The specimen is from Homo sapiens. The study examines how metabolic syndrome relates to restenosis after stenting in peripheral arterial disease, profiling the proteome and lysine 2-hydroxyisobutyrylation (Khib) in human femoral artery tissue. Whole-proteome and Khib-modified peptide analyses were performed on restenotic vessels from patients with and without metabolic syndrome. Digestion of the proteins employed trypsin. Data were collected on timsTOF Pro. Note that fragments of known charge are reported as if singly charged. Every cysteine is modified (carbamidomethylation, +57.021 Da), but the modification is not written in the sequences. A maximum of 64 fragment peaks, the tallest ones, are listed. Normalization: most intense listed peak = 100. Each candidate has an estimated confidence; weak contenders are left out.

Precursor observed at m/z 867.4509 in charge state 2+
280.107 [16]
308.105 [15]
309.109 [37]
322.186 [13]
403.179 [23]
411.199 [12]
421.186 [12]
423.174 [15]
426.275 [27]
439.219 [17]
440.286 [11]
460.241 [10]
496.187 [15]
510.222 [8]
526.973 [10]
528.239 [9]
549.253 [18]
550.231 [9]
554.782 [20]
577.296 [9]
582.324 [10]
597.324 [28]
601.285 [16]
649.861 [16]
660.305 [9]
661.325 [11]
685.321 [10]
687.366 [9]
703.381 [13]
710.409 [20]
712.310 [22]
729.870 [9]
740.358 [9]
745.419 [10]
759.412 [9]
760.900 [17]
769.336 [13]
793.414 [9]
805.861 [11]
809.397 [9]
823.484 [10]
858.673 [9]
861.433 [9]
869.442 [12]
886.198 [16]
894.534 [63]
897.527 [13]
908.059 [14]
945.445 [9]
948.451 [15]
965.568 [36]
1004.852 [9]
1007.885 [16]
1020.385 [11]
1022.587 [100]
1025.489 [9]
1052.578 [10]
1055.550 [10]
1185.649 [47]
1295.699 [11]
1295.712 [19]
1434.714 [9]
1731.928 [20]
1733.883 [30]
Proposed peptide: FCLQYGAALIYTSVK
Certainty: very strong
Molecular formula: C81H124N18O22S
Error: +0.8 ppm
Intensity explained: 43%
Bonds covered: 9 of 14
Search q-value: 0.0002
Order taken from the database: F1-C2, Y11-K15
Ions assigned:
m/z 597.324: y5
m/z 710.409: y6
m/z 823.484: y7
m/z 894.534: y8
m/z 965.568: y9
m/z 1022.587: y10
m/z 1185.649: y11
m/z 308.105: b2
m/z 421.186: b3
m/z 549.253: b4
m/z 712.310: b5
m/z 769.336: b6
m/z 1295.699: y12-H2O
m/z 403.179: b3-H2O
m/z 280.107: a2
m/z 1733.883: precursor